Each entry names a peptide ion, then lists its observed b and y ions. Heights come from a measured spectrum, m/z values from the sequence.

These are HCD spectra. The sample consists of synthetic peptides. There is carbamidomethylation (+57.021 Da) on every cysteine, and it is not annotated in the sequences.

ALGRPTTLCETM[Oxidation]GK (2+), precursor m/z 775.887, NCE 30
147.113|38 = y1
185.128|8 = b2
204.134|81 = y2
351.170|46 = y3
398.251|62 = b4
452.217|48 = y4
596.352|12 = b6
683.826|14 = y12 2+
697.399|15 = b7
741.291|16 = y6
810.483|46 = b8
970.514|39 = b9
1099.556|100 = b10
1153.523|42 = y10
1200.604|67 = b11
1347.640|42 = b12
1404.661|14 = b13

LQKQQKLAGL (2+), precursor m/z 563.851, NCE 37
132.102|63 = y1
189.123|80 = y2
242.150|93 = b2
370.245|40 = b3
443.279|27 = y8 2+
498.303|100 = b4
501.340|43 = y5
629.398|24 = y6
754.457|34 = b6
885.552|62 = y8

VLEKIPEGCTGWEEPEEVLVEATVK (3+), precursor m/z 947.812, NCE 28
147.113|7 = y1
213.160|20 = b2
246.181|4 = y2
342.202|10 = b3
347.229|8 = y3
418.266|13 = y4
470.297|16 = b4
547.309|24 = y5
583.381|52 = b5
607.337|52 = y11 2+
646.377|26 = y6
685.842|4 = b12 2+
750.364|6 = b13 2+
759.461|35 = y7
809.477|7 = b7
814.885|4 = b14 2+
858.529|18 = y8
866.498|5 = b8
987.572|18 = y9
992.454|3 = b17 2+
1026.529|8 = b9
1116.615|10 = y10
1127.577|6 = b10
1130.028|9 = y20 2+
1184.598|21 = b11
1213.667|100 = y11
1250.617|2 = y22 2+
1315.139|2 = y23 2+
1342.710|24 = y12
1370.677|8 = b12
1371.681|8 = y24 2+
1471.753|17 = y13
1499.720|6 = b13
1628.762|10 = b14
1657.832|2 = y14
1714.853|3 = y15

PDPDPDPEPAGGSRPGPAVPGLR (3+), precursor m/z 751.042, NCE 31
175.119|5 = y1
213.087|43 = b2
310.140|2 = b3
425.167|22 = b4
442.277|1 = y4
610.847|2 = y13 2+
637.246|5 = b6
646.365|1 = y14 2+
694.891|36 = y15 2+
759.413|4 = y16 2+
807.939|100 = y17 2+
863.510|2 = y9
865.453|7 = y18 2+
913.979|39 = y19 2+
971.492|3 = y20 2+
1020.019|6 = y21 2+
1077.532|2 = y22 2+

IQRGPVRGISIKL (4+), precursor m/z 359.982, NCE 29
132.102|39 = y1
199.629|2 = b3 2+
228.140|1 = b4 2+
230.660|1 = y4 2+
242.150|1 = b2
260.197|20 = y2
288.844|1 = b8 3+
326.538|1 = b9 3+
328.218|1 = y9 3+
347.226|1 = y10 3+
355.549|1 = b10 3+
373.281|1 = y3
393.763|1 = y7 2+
398.251|4 = b3
399.259|10 = y11 3+
404.251|28 = b7 2+
432.762|7 = b8 2+
435.942|19 = b12 3+
441.945|100 = y12 3+
443.298|2 = y8 2+
460.313|3 = y4
489.304|4 = b9 2+
491.824|1 = y9 2+
520.335|4 = y10 2+
532.820|100 = b10 2+
589.362|9 = b11 2+
630.419|1 = y6

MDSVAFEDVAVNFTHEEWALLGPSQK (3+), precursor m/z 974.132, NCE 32
147.113|4 = y1
247.075|70 = b2
275.171|9 = y2
334.107|70 = b3
362.203|6 = y3
433.175|7 = b4
459.256|40 = y4
504.212|8 = b5
516.278|100 = y5
629.362|41 = y6
651.281|1 = b6
697.857|6 = y12 2+
742.446|22 = y7
748.381|3 = y13 2+
813.483|16 = y8
821.915|2 = y14 2+
878.936|9 = y15 2+
895.350|2 = b8
928.471|11 = y16 2+
963.989|13 = y17 2+
994.419|1 = b9
999.562|11 = y9
1013.523|10 = y18 2+
1071.037|8 = y19 2+
1128.605|12 = y10
1135.558|10 = y20 2+
1209.092|15 = y21 2+
1231.570|1 = b22 2+
1244.611|12 = y22 2+
1257.647|12 = y11
1294.145|1 = y23 2+
1394.706|14 = y12
1495.754|11 = y13
1642.822|6 = y14
1756.865|11 = y15
1855.934|4 = y16
1926.971|3 = y17

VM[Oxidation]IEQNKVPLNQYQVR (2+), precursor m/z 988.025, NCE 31
175.119|2 = y1
247.111|10 = b2
274.187|2 = y2
360.195|5 = b3
489.238|5 = b4
565.309|2 = y4
617.296|2 = b5
693.368|2 = y5
807.411|2 = y6
808.431|3 = y13 2+
859.434|3 = b7
864.973|2 = y14 2+
920.495|2 = y7
938.491|4 = y15 2+
958.503|15 = b8
1017.548|100 = y8
1116.616|26 = y9
1244.711|9 = y10
1358.754|8 = y11
1486.812|3 = y12

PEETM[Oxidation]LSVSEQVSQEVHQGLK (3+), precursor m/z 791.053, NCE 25
147.113|21 = y1
227.103|71 = b2
260.197|4 = y2
317.218|19 = y3
356.145|44 = b3
445.277|26 = y4
457.193|9 = b4
513.272|29 = y9 2+
562.807|7 = y10 2+
582.336|42 = y5
604.228|10 = b5
626.836|17 = y11 2+
681.404|23 = y6
691.357|19 = y12 2+
717.312|55 = b6
734.873|37 = y13 2+
784.407|20 = y14 2+
804.344|16 = b7
810.447|30 = y7
827.923|36 = y15 2+
884.465|26 = y16 2+
903.413|30 = b8
938.505|32 = y8
957.983|9 = y17 2+
963.941|16 = b17 2+
1008.507|52 = y18 2+
1025.537|100 = y9
1073.028|64 = y19 2+
1113.023|6 = b20 2+
1124.606|28 = y10
1137.550|20 = y20 2+
1247.546|16 = b11
1252.664|10 = y11

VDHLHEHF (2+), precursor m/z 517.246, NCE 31
166.086|32 = y1
303.145|100 = y2
352.162|99 = b3
366.177|25 = b6 2+
410.198|90 = y6 2+
432.188|35 = y3
434.707|50 = b7 2+
467.712|68 = y7 2+
569.247|49 = y4
682.331|49 = y5
731.347|32 = b6
819.390|35 = y6

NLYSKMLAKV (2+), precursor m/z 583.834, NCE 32
118.086|4 = y1
228.134|60 = b2
246.181|31 = y2
317.218|14 = y3
345.223|2 = y6 2+
388.739|2 = y7 2+
391.198|26 = b3
430.302|12 = y4
470.270|26 = y8 2+
478.230|6 = b4
526.812|15 = y9 2+
561.343|18 = y5
606.325|3 = b5
689.438|11 = y6
737.365|11 = b6
776.470|52 = y7
850.449|9 = b7
921.486|18 = b8
939.533|100 = y8
1052.617|3 = y9

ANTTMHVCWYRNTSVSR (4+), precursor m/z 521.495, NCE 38
175.119|20 = y1
186.087|13 = b2
262.151|8 = y2
287.135|1 = b3
361.219|7 = y3
410.225|4 = y7 2+
448.251|8 = y4
491.757|12 = y8 2+
522.253|34 = y12 3+
549.299|7 = y5
565.933|4 = y13 3+
584.797|23 = y9 2+
599.615|1 = y14 3+
633.298|3 = y15 3+
636.954|2 = b16 3+
663.342|12 = y6
664.812|86 = y10 2+
714.346|100 = y11 2+
782.875|66 = y12 2+
848.396|30 = y13 2+
898.920|9 = y14 2+
949.443|1 = y15 2+